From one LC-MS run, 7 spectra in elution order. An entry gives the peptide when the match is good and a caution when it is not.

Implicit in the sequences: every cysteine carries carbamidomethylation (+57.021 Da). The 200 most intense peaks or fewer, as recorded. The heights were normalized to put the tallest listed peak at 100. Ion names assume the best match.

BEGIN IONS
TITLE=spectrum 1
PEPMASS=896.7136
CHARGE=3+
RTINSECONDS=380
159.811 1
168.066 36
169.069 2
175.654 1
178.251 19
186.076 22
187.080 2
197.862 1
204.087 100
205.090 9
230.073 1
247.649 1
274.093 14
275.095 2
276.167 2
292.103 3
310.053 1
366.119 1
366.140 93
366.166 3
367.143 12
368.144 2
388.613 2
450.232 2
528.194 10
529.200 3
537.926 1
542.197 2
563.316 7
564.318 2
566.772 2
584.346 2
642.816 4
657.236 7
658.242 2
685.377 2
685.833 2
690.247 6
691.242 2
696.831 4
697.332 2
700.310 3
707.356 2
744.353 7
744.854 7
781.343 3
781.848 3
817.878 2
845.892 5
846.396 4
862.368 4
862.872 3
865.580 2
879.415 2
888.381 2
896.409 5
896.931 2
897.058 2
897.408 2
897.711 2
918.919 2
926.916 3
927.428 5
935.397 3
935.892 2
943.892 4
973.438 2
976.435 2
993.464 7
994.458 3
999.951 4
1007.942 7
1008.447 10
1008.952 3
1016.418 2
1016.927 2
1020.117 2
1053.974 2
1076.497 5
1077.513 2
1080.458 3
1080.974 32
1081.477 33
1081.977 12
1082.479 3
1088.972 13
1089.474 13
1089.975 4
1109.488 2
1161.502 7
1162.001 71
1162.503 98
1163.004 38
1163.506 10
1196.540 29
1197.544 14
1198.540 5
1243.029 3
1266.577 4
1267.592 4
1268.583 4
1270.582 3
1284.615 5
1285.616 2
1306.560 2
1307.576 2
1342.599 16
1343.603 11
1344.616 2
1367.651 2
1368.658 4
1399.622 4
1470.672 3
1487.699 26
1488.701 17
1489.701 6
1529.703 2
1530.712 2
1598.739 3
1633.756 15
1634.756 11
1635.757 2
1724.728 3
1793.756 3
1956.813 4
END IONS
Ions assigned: HexNAc oxonium 204.087, HexHexNAc oxonium 366.140, HexNAc-2H2O oxonium 168.066, Y1 1487.699, HexNAc-H2O oxonium 186.076, Y1 iso1 1488.701, Y1+Fuc 1633.756, Y5++ iso1 1089.474, Y5++ 1088.972, HexHexNAc oxonium iso1 367.143, Y1+Fuc iso1 1634.756, Y4++ iso1 1008.447, Hex2HexNAc oxonium 528.194, HexNAc oxonium iso1 205.090, Y1++ 744.353, y(5) 563.316, y(9) 993.464, Y1++ iso1 744.854, Y4++ 1007.942, Y1 iso2 1489.701, Y0 1284.615, Y2++ 845.892, Y5++ iso2 1089.975, Y2++ iso1 846.396, Y0++ 642.816, Y4++ iso2 1008.952, Hex2HexNAc oxonium iso1 529.200, Y3++ 926.916, y(4) 450.232, Y1+Fuc iso2 1635.757, y(5) iso1 564.318, HexNAc-H2O oxonium iso1 187.080, y(9)-NH3 976.435, Y2+Fuc++ 918.919, y(8) 879.415, y(2) 276.167, HexNAc-2H2O oxonium iso1 169.069, Y0 iso1 1285.616, HexHexNAc oxonium iso2 368.144
Shortlist:
  YKNNSDISSTR carrying about 1404 Da of N-glycan of unsettled composition (probable, 90%)

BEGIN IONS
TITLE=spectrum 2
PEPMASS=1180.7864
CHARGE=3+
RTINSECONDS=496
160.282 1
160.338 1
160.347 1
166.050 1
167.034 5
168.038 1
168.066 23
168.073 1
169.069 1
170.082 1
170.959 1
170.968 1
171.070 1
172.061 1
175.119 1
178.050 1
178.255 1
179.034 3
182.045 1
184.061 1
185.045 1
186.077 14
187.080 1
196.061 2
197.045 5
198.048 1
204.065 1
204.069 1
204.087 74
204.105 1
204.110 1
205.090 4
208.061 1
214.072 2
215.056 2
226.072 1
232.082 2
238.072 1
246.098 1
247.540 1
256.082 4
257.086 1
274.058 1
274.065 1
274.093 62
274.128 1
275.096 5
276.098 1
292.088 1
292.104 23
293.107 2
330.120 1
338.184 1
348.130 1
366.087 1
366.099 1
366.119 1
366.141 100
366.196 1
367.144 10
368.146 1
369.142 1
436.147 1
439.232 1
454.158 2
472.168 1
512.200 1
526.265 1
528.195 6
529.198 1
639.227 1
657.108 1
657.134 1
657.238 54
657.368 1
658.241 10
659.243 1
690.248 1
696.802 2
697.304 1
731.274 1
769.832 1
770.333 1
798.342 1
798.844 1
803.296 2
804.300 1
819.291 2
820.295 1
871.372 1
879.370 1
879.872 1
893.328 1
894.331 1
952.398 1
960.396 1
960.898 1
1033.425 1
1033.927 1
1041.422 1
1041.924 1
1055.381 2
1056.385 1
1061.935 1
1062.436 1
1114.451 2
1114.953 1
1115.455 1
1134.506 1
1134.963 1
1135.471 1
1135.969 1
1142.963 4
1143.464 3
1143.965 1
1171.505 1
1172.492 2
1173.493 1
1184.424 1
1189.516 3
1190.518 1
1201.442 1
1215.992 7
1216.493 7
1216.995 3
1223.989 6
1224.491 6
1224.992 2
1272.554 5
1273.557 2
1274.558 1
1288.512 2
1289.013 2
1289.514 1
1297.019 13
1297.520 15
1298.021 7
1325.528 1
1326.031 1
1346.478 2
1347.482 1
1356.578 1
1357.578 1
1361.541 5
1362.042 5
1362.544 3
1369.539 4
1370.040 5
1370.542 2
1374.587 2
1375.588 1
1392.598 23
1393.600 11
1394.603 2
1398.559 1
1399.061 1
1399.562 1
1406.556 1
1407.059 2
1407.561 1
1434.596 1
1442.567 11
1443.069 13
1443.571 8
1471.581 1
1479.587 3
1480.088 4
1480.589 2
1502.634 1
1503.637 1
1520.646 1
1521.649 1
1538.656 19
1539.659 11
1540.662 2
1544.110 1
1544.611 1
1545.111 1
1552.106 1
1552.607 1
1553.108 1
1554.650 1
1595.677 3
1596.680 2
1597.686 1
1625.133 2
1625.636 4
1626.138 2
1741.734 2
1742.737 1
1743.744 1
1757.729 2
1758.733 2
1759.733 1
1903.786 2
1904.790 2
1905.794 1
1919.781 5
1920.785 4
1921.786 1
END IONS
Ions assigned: no ion series assigned
Shortlist: none found

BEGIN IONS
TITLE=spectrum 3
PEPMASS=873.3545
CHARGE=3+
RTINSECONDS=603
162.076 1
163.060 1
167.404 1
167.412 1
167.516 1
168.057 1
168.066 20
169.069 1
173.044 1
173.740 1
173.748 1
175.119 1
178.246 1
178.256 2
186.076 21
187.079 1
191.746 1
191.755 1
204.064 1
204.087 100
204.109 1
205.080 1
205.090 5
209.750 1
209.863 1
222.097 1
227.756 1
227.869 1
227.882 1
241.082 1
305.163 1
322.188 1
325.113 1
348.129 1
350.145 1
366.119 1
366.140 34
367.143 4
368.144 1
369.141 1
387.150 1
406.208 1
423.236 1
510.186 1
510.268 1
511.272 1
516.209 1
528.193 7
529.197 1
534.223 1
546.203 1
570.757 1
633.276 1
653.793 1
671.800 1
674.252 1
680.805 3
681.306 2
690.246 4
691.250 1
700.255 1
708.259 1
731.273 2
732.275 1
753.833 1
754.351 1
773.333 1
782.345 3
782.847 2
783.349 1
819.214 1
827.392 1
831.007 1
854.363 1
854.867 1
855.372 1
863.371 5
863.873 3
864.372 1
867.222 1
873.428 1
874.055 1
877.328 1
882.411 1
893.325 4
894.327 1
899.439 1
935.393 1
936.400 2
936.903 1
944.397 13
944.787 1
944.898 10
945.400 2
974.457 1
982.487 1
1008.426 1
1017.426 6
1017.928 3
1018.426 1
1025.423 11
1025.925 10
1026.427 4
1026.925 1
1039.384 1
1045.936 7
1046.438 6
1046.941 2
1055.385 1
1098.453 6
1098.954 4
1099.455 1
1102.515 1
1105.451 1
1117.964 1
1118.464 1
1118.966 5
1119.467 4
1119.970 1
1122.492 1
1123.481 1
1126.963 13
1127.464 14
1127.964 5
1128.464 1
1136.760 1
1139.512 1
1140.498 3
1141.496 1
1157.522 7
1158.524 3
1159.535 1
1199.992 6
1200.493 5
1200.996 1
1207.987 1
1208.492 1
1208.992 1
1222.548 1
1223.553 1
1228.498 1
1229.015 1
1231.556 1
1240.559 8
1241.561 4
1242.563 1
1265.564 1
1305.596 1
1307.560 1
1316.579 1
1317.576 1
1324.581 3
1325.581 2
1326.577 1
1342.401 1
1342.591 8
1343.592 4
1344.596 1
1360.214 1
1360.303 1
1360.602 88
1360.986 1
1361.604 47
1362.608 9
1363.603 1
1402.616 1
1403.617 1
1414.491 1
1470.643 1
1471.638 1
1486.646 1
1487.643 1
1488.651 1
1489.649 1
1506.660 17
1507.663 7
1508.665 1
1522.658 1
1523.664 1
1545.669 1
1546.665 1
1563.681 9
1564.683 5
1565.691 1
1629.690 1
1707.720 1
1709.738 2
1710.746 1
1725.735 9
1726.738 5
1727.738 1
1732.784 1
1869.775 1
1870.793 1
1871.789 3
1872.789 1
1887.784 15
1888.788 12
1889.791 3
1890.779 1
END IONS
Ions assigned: no ion series assigned
Shortlist: no confident match

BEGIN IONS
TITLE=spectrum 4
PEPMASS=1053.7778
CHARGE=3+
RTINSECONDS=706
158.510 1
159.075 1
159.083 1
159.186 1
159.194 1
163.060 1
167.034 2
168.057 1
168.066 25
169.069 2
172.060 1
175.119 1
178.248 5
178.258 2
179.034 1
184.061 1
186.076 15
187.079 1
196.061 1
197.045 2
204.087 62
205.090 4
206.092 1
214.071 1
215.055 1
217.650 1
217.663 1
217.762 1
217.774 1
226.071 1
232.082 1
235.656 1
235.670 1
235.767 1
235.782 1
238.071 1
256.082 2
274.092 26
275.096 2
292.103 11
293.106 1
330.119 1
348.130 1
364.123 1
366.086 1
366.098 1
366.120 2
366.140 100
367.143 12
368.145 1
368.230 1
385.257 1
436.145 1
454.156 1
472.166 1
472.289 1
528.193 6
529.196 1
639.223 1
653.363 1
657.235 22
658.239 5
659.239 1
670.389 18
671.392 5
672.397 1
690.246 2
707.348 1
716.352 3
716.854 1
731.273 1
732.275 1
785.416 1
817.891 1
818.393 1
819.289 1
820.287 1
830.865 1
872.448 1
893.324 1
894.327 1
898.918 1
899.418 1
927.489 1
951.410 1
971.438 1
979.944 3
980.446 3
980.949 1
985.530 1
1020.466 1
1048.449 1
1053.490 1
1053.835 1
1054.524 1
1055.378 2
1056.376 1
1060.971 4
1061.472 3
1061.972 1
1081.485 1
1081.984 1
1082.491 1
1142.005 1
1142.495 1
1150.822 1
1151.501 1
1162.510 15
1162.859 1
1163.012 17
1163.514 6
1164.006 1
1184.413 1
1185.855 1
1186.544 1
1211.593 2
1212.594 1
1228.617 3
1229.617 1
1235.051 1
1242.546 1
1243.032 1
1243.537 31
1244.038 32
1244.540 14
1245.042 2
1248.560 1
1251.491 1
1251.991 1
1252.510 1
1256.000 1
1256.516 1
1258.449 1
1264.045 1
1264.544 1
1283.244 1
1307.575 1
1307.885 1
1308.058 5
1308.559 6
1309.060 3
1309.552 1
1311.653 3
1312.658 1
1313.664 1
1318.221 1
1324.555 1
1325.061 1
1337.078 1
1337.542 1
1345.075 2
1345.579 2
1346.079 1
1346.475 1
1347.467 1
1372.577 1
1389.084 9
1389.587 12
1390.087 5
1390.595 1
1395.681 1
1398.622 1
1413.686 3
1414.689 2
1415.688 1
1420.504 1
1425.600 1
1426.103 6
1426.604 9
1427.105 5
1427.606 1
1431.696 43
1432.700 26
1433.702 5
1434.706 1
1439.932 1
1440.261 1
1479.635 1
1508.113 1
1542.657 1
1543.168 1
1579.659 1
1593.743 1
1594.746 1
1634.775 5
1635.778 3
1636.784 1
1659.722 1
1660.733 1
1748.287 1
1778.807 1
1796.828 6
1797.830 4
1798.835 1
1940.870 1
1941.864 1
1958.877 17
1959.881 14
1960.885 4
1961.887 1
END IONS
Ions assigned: HexHexNAc oxonium 366.140, HexNAc oxonium 204.087, Y1 1431.696, Y1 iso1 1432.700, HexNAc-2H2O oxonium 168.066, y(6) 670.389, Y4 1958.877, HexNAc-H2O oxonium 186.076, Y4 iso1 1959.881, HexHexNAc oxonium iso1 367.143, Y3 1796.828, Hex2HexNAc oxonium 528.193, Y1 iso2 1433.702, Y2 1634.775, y(6) iso1 671.392, Y4 iso2 1960.885, HexNAc oxonium iso1 205.090, Y3 iso1 1797.830, Y5++ 1060.971, Y2 iso1 1635.778, Y1++ 716.352, Y0 1228.617, Y5++ iso1 1061.472, Y4++ iso1 980.446, Y4++ 979.944, HexNAc-2H2O oxonium iso1 169.069, Y1++ iso1 716.854, Y0 iso1 1229.617, Y3 iso2 1798.835, Y2++ 817.891, HexHexNAc oxonium iso2 368.145, Y5++ iso2 1061.972, y(8) 872.448, Hex2HexNAc oxonium iso1 529.196, Y3++ 898.918, y(7) 785.416, Y2++ iso1 818.393, Y4++ iso2 980.949, Y3++ iso1 899.418, Y2 iso2 1636.784, HexNAc-H2O oxonium iso1 187.079, y(6) iso2 672.397, Y4 iso3 1961.887, Y1 iso3 1434.706, HexNAc oxonium iso2 206.092
Shortlist:
  ENISDPTSPLR plus an N-glycan near 1931 Da; its composition is open (probable, 90%)

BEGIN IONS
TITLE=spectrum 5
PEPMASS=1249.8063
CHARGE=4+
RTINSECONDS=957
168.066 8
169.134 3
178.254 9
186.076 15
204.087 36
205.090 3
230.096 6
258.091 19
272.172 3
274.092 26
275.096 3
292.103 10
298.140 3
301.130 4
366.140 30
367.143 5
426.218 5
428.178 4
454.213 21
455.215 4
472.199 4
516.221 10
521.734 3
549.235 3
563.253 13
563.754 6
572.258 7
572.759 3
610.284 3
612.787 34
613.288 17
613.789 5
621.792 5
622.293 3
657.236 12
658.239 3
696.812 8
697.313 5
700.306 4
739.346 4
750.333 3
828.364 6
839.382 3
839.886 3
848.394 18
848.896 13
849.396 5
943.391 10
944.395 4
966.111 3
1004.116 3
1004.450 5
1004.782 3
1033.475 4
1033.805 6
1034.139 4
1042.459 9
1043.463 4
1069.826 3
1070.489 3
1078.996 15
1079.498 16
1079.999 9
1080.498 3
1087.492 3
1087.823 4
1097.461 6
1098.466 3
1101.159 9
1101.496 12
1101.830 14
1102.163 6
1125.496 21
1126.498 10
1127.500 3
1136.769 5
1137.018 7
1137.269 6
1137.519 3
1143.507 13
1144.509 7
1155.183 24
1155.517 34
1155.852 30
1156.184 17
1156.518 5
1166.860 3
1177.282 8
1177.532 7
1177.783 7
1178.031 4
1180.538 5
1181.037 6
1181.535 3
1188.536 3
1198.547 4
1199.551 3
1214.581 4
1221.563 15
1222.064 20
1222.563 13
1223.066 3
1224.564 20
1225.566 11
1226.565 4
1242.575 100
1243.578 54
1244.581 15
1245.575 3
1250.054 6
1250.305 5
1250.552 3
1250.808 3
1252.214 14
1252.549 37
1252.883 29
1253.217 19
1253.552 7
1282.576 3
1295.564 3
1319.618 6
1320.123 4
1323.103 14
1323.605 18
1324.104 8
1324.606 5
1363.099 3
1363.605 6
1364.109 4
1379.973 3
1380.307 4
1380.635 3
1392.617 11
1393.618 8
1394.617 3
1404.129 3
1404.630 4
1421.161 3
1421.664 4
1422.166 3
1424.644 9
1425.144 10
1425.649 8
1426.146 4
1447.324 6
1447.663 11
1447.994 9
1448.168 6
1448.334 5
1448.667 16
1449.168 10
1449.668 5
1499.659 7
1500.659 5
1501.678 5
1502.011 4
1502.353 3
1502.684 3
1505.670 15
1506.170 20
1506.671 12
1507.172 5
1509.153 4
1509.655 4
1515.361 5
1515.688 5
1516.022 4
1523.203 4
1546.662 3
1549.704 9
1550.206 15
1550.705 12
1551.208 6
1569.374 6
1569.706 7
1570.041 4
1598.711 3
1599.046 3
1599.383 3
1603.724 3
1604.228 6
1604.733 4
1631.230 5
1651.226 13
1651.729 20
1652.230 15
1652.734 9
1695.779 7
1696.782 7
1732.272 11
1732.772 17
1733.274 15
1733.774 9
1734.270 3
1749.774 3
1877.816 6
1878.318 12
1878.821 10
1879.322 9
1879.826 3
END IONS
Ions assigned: b(11) 1242.575, b(11) iso1 1243.578, HexNAc oxonium 204.087, b(11)-H2O++ 612.787, HexHexNAc oxonium 366.140, NeuAc-H2O oxonium 274.092, b(10)-H2O 1125.496, int(VPCP) 454.213, y(23)++ iso1 1222.064, b(11)-H2O 1224.564, int(PC) 258.091, b(15)++ 848.394, b(11)-H2O++ iso1 613.288, y(20)++ iso1 1079.498, y(23)++ 1221.563, HexNAc-H2O oxonium 186.076, y(20)++ 1078.996, b(11) iso2 1244.581, b(10)-H2O++ 563.253, b(15)++ iso1 848.896, y(23)++ iso2 1222.563, b(10) 1143.507, HexHexNAcNeuAc oxonium 657.236, b(11)-H2O iso1 1225.566, y(12) 1392.617, Y1+++ iso1 1447.663, b(10)-H2O iso1 1126.498, b(8) 943.391, NeuAc oxonium 292.103, b(4) 516.221, Y1+++ iso2 1447.994, y(20)++ iso2 1079.999, b(9) 1042.459, y(12) iso1 1393.618, y(12)++ 696.812, HexNAc-2H2O oxonium 168.066, b(15) 1695.779, b(13) 1499.659, b(10) iso1 1144.509, b(10)++ 572.258, b(15) iso1 1696.782, y(9) 1097.461, Y1+++ 1447.324, y(25)++ 1319.618, b(10)-H2O++ iso1 563.754, int(PC-CO) 230.096, b(7) 828.364, b(11)++ 621.792, Y1+++ iso3 1448.334, b(13) iso1 1500.659, HexHexNAc oxonium iso1 367.143, b(15)++ iso2 849.396, b(11)-H2O++ iso2 613.789, y(12)++ iso1 697.313, int(PSQD) 428.178, b(2) 301.130, b(8) iso1 944.395, b(11)-H2O iso2 1226.565, y(25)++ iso1 1320.123, b(9) iso1 1043.463, int(VPCP) iso1 455.215, a(11) 1214.581, b(6) 700.306, b(8)++ 472.199, y(23)++ iso3 1223.066, b(9)++ 521.734, b(10)-H2O iso2 1127.500, b(10)++ iso1 572.759, y(12) iso2 1394.617, y(15)++ 839.382, y(9) iso1 1098.466, b(11)++ iso1 622.293, NeuAc-H2O oxonium iso1 275.096, b(13)++ 750.333, y(2) 272.172, HexHexNAcNeuAc oxonium iso1 658.239, y(20)-NH3++ 1070.489, y(15)++ iso1 839.886, b(11) iso3 1245.575, y(11) 1295.564, y(20)++ iso3 1080.498, HexNAc oxonium iso1 205.090, y(9)++ 549.235
Shortlist:
  HYTNPSQDVTVPCPVPSTPPTPSPSTPPTPSPSCCHPR + O-linked sugar of composition HexNAc2Hex1NeuAc1 (+859.307 Da) (site open) (probable, 90%)

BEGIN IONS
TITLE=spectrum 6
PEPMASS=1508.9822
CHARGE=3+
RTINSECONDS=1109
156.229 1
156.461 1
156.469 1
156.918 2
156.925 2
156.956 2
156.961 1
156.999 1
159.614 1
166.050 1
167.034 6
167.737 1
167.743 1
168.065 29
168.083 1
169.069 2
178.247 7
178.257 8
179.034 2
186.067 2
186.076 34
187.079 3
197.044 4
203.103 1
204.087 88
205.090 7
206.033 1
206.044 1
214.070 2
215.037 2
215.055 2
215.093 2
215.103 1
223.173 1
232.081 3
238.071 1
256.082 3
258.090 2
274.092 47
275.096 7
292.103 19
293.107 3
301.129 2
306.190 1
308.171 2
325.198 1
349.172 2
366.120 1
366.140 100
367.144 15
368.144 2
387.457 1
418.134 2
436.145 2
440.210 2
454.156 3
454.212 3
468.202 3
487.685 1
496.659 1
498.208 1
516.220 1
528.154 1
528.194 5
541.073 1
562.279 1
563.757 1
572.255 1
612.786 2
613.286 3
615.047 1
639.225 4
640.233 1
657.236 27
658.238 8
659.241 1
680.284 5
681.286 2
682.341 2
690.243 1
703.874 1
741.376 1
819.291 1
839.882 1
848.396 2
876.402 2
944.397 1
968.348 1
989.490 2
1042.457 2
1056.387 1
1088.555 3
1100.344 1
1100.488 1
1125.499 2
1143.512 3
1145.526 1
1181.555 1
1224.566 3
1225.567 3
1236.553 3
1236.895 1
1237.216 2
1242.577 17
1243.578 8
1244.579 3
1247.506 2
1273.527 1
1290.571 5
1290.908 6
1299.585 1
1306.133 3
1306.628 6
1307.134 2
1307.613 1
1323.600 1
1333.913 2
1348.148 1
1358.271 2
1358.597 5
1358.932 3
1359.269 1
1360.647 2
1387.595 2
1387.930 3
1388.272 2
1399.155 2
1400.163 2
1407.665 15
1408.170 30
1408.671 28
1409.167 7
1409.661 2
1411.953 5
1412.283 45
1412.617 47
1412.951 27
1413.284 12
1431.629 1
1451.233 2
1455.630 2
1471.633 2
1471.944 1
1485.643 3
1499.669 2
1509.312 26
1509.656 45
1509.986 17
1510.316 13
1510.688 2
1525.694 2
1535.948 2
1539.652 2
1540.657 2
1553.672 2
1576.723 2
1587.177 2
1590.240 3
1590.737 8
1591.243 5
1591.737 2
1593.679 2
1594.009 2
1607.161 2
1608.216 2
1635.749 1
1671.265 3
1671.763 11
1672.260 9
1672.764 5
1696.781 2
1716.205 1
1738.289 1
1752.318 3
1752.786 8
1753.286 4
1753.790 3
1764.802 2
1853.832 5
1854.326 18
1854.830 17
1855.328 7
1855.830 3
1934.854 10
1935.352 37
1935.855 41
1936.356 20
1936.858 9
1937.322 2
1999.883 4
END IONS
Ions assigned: HexHexNAc oxonium 366.140, HexNAc oxonium 204.087, NeuAc-H2O oxonium 274.092, HexNAc-H2O oxonium 186.076, Y1++ iso1 1408.170, HexNAc-2H2O oxonium 168.065, Y1++ iso2 1408.671, HexHexNAcNeuAc oxonium 657.236, NeuAc oxonium 292.103, Y1++ 1407.665, HexHexNAc oxonium iso1 367.144, HexHexNAcNeuAc oxonium iso1 658.238, Y3++ iso1 1590.737, Y1++ iso3 1409.167, HexNAc oxonium iso1 205.090, NeuAc-H2O oxonium iso1 275.096, Y0++ iso1 1306.628, Y3++ iso2 1591.243, b(18) 1853.832, Hex2HexNAc oxonium 528.194, b(6) 680.284, b(4) 468.202, Y0++ 1306.133, Y3++ 1590.240, b(24)-NH3++ 1224.566, NeuAc oxonium iso1 293.107, b(10) 1088.555, Y4++ 1671.265, HexNAc-H2O oxonium iso1 187.079, b(3) 308.171, b(6) iso1 681.286, HexNAc-2H2O oxonium iso1 169.069, Y0++ iso2 1307.134, int(CP) 258.090, b(8) 876.402, b(9) 989.490, Y3++ iso3 1591.737, HexHexNAc oxonium iso2 368.144, a(4) 440.210, y(3) 349.172, y(7)-NH3 741.376, HexHexNAcNeuAc oxonium iso2 659.241
Shortlist:
  LGHCPDPVLVNGEFSSSGPVN[Glycan:HexNAc4Hex5NeuAc1]VSDK (probable, 90%)
Mods: an N-glycan of composition HexNAc4Hex5NeuAc1 on N21 | Calculated monoisotopic mass: 4523.9154 Da | Share of listed intensity explained: 44% | Cleavages seen: 8 of 24 | Taxon: Homo sapiens

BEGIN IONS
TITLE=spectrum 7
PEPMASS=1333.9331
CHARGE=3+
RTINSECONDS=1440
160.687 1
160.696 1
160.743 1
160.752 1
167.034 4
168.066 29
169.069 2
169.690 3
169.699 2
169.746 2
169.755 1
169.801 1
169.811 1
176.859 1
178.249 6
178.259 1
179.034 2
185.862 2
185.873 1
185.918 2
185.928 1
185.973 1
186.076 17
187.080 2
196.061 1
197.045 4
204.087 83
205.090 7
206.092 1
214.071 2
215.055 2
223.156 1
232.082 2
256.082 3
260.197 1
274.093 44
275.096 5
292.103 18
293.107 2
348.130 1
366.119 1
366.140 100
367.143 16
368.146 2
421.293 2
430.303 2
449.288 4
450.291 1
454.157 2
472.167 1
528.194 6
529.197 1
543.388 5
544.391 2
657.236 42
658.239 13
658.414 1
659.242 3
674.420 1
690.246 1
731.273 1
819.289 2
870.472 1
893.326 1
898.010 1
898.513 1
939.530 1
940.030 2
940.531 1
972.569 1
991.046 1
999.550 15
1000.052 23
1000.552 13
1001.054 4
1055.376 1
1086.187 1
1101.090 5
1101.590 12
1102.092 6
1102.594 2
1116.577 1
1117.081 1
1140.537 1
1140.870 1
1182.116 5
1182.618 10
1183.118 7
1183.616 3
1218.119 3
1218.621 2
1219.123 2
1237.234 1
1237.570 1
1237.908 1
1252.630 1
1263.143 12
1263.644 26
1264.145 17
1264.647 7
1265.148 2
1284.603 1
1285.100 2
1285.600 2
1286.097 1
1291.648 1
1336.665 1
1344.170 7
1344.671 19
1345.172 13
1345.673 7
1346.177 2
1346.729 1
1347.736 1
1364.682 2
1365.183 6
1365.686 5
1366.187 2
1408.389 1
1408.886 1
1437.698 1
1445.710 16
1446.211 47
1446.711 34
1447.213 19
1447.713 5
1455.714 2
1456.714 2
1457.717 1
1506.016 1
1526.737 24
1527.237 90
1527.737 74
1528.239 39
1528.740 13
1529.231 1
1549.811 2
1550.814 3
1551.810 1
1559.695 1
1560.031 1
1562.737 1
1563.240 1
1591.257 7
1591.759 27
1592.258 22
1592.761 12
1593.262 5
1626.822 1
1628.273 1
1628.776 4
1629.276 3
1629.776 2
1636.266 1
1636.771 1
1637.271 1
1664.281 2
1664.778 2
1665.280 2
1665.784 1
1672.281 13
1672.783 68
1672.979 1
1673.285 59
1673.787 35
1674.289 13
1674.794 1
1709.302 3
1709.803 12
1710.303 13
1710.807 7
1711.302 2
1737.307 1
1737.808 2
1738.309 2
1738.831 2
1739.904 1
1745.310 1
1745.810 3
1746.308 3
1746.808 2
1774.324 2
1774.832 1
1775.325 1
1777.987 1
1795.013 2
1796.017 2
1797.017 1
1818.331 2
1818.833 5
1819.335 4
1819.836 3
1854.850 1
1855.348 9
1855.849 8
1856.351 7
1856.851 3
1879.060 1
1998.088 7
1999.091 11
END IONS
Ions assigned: HexHexNAc oxonium 366.140, HexNAc oxonium 204.087, NeuAc-H2O oxonium 274.093, HexHexNAcNeuAc oxonium 657.236, HexNAc-2H2O oxonium 168.066, Y4++ iso1 1263.644, Y1++ iso1 1000.052, Y5++ iso1 1344.671, NeuAc oxonium 292.103, HexNAc-H2O oxonium 186.076, Y4++ iso2 1264.145, HexHexNAc oxonium iso1 367.143, Y1++ 999.550, HexHexNAcNeuAc oxonium iso1 658.239, Y5++ iso2 1345.172, Y1++ iso2 1000.552, Y2++ iso1 1101.590, Y4++ 1263.143, Y1 iso1 1999.091, Y3++ iso1 1182.618, Y1 1998.088, Y5++ iso3 1345.673, Y3++ iso2 1183.118, Y5++ 1344.170, HexNAc oxonium iso1 205.090, Y4++ iso3 1264.647, Y2++ iso2 1102.092, Hex2HexNAc oxonium 528.194, NeuAc-H2O oxonium iso1 275.096, Y2++ 1101.090, y(5) 543.388, Y3++ 1182.116, Y1++ iso3 1001.054, b(4) 449.288, Y3++ iso3 1183.616, HexHexNAcNeuAc oxonium iso2 659.242, a(4) 421.293, HexNAc-2H2O oxonium iso1 169.069, HexHexNAc oxonium iso2 368.146, Y0 iso1 1796.017, Y2++ iso3 1102.594, y(4) 430.303, NeuAc oxonium iso1 293.107, y(5) iso1 544.391, HexNAc-H2O oxonium iso1 187.080, Y0 1795.013, y(2) 260.197, y(12) iso1 1347.736, y(6) 658.414, y(12) 1346.729, Y0 iso2 1797.017, Hex2HexNAc oxonium iso1 529.197, b(4) iso1 450.291, HexNAc oxonium iso2 206.092
Shortlist:
  VVLHPN[Glycan:HexNAc4Hex5NeuAc2]YSQVDIGLIK (probable, 90%)
Mods: an N-glycan of composition HexNAc4Hex5NeuAc2 on N6 | Calculated monoisotopic mass: 3998.7764 Da | Share of listed intensity explained: 43% | Cleavages seen: 5 of 15 | Taxon: Homo sapiens

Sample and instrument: Sample source (organism): Homo sapiens. enzyme=trypsin. Peptides were fragmented with HCD and the spectra were recorded on Orbitrap Fusion Lumos.